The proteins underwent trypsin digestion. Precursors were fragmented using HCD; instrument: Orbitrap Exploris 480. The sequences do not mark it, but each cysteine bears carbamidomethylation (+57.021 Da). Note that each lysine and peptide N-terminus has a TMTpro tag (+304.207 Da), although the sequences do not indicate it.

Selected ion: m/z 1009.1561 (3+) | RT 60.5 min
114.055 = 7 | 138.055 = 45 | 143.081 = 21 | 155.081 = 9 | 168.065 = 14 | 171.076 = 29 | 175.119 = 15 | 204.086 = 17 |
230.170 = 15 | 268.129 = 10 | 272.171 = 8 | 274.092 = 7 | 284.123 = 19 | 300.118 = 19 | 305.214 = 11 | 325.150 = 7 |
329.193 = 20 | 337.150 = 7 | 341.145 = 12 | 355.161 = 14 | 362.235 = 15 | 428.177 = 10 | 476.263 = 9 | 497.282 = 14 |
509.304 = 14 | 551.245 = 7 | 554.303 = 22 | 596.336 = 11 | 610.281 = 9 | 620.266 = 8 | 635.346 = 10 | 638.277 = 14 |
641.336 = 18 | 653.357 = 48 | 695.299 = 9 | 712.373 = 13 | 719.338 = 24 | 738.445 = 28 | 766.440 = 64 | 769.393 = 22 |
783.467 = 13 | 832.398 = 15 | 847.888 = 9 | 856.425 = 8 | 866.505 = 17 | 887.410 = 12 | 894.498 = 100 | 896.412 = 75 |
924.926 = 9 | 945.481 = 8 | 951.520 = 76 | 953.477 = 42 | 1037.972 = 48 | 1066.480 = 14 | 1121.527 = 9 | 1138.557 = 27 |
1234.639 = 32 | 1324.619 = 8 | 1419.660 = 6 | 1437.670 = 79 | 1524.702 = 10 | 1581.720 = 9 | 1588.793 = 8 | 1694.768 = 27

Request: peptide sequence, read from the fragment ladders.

For precursor m/z 1009.1561 and charge 3+: neutral mass 3024.446 Da.

y series read C-terminus first; origin at water plus a proton (19.018):
y1 175.119: +156.101 = R
y2 272.171: +97.052 = P
y3 329.193: +57.022 = G
y5 497.282: +168.089 = a gap that fits A + P (order open)
y6 554.303: +57.021 = G
y7 641.336: +87.033 = S
y8 712.373: +71.037 = A
y9 769.393: +57.020 = G
y10 856.425: +87.032 = S
y11 953.477: +97.052 = P
y13 1138.557: +185.080 = a gap that fits A + N, or G + Q (order open)
y(n) 1324.619: +186.062 = a gap that fits W, or A + D, or E + G (order open)
y(n) 1437.670: +113.051 = P(+15.99)
y(n) 1524.702: +87.032 = S
y(n) 1581.720: +57.018 = G
y(n) 1694.768: +113.048 = P(+15.99)
Intact peptide (MH+) less the final y ion: 1330.69 = an unassigned stretch

b series, read from the N-terminus, starting from a proton (1.007):
b1 362.235: +361.228 = G with the terminal +304.21
b2 509.304: +147.069 = F
b3 596.336: +87.032 = S
b4 653.357: +57.021 = G
b5 766.440: +113.083 = L/I
b6 894.498: +128.058 = Q
b7 951.520: +57.022 = G
b(n) 1234.639: +283.119 = a gap that fits P + W (order open)
b(n) 1588.793: +354.154 = an unassigned stretch

The complement of y 1694.768 lies 97.05 from b 1234.639: P

So far the sequence reads GFSGLQG[gap 283.119]PP(ox)GSP(ox)[gap 186.062][gap 185.080]PSGASG[gap 168.089]GPR, with masses in place of the unread parts. L is written for L/I.

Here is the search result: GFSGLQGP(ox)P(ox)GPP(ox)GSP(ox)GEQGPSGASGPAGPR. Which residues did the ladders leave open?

The gap of 283.119 is P(ox)P(ox)G, calculated 283.117.
The gap of 186.062 is GE, calculated 186.064.
The gap of 185.080 is QG, calculated 185.080.
The gap of 168.089 is PA, calculated 168.090.
Peptide mass: 3024.450 Da (calculated).

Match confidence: highly likely, 90%
Explained peaks:
m/z 143.08: int GP(ox)-CO
m/z 155.08: int GP
m/z 171.08: int GP(ox)
m/z 175.12: y1
m/z 268.13: int P(ox)GP
m/z 272.17: y2
m/z 284.12: int GP(ox)P(ox)
m/z 300.12: int P(ox)GE
m/z 305.21: whole tag
m/z 325.15: int GPP(ox)G
m/z 329.19: y3
m/z 341.15: int GP(ox)P(ox)G
m/z 355.16: int PP(ox)GS
m/z 362.24: b1
m/z 428.18: int P(ox)GEQ
m/z 497.28: y5
m/z 509.30: b2
m/z 551.25: int P(ox)P(ox)GPP(ox)G
m/z 554.30: y6
m/z 596.34: b3
m/z 635.35: b4-H2O
m/z 641.34: y7
m/z 653.36: b4
m/z 712.37: y8
m/z 719.34: y16 2+
m/z 738.45: a5
m/z 766.44: b5
m/z 769.39: y9
m/z 847.89: y19 2+
m/z 856.43: y10
m/z 866.51: a6
m/z 887.41: y20-H2O 2+
m/z 894.50: b6
m/z 896.41: y20 2+
m/z 924.93: y21 2+
m/z 951.52: b7
m/z 953.48: y11
m/z 1037.97: y23 2+
m/z 1066.48: y24 2+
m/z 1121.53: y13-NH3
m/z 1138.56: y13
m/z 1234.64: b10
m/z 1324.62: y15
m/z 1419.66: y16-H2O
m/z 1437.67: y16
m/z 1524.70: y17
m/z 1581.72: y18
m/z 1588.79: b14
m/z 1694.77: y19